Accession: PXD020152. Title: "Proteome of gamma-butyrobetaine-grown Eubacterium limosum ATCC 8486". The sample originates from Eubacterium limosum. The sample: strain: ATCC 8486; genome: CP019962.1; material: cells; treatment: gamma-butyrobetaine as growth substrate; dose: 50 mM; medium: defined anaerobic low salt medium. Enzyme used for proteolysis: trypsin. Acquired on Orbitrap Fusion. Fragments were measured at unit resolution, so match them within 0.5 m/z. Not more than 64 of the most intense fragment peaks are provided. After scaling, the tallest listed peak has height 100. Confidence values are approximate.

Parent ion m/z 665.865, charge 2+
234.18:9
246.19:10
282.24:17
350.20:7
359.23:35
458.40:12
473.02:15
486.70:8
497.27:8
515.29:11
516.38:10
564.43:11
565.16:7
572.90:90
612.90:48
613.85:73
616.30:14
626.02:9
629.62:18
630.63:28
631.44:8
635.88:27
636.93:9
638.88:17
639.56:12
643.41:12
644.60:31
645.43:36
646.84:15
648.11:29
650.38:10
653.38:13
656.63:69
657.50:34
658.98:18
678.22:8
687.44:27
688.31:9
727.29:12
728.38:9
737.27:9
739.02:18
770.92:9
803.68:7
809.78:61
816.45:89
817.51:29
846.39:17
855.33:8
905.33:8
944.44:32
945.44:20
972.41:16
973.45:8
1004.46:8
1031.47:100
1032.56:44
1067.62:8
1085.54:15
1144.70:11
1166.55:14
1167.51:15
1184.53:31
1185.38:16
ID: VSISQEDNVLVK, probability 99%
Calculated mass: 1329.7140 Da
Share of listed intensity explained: 52%
Precursor neutral mass: 1329.715 Da
Order taken from the database: V1-S2, D7-N8
Fragment assignments:
  246.19 y2
  359.23 y3
  458.40 y4
  687.44 y6
  816.45 y7
  944.44 y8
  1031.47 y9
  1144.70 y10
  572.90 y10^2
  515.29 b5
  972.41 b9
  1085.54 b10
  1184.53 b11
  282.24 b3-H2O
  497.27 b5-H2O
  855.33 b8-H2O
  1166.55 b11-H2O
  1167.51 b11-NH3
  616.30 y11^2 or a6
  656.63 prec-H2O^2
  688.31 y6 isotope
  817.51 y7 isotope
  945.44 y8 isotope
  973.45 b9 isotope
  1032.56 y9 isotope
  1185.38 b11 isotope